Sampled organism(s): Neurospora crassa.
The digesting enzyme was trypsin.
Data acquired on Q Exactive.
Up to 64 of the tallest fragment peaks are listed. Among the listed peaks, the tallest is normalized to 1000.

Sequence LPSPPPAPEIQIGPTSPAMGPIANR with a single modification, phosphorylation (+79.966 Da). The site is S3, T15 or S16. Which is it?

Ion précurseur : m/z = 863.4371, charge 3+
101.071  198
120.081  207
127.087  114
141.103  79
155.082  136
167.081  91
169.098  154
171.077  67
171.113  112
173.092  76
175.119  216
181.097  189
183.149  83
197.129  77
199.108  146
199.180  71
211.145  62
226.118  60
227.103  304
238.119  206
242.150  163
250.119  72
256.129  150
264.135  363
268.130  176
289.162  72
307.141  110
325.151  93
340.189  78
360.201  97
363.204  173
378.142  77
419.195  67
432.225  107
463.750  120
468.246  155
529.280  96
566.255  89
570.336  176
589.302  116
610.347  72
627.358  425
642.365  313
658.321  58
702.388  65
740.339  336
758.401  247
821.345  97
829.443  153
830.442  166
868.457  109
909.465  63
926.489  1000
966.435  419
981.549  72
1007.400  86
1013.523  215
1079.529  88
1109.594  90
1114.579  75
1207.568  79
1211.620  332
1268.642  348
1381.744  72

When tested against b7 at 740.339, b9 at 966.435 and y13 at 1268.642, the placement at S3 holds and the placement at T15 does not. The fragment evidence, b7 at 740.339, b9 at 966.435 and y13 at 1268.642, agrees with S3 but not with S16. Assigned site S3: LPS[Phospho]PPPAPEIQIGPTSPAMGPIANR.

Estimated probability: 99%
Annotation: {"y9": 926.489, "y6": 627.358, "b9": 966.435, "y13": 1268.642, "b7": 740.339, "y12": 1211.620, "b7-98": 642.365, "int PE": 227.103, "y7": 758.401, "y1": 175.119, "y10": 1013.523, "int GPT-18": 238.119, "Imm-Q": 101.071, "int PT-18": 181.097, "y5": 570.336, "int PPPA": 363.204, "int IQ": 242.150, "int PEIQ": 468.246, "int PA": 169.098, "y8": 829.443, "int GPT": 256.129, "int PT": 199.108, "int GP": 155.082, "y9^2": 463.750, "int PPPAPE": 589.302, "int GP-28": 127.087, "int IG": 171.113, "b9-98": 868.457, "y3": 360.201, "b11-98": 1109.594, "b10": 1079.529, "a2": 183.149, "b11": 1207.568, "int PA-28": 141.103, "int PEI": 340.189, "b3": 378.142, "y11": 1114.579, "y14": 1381.744, "y2": 289.162, "b10-98": 981.549, "y9-17": 909.465, "b2": 211.145}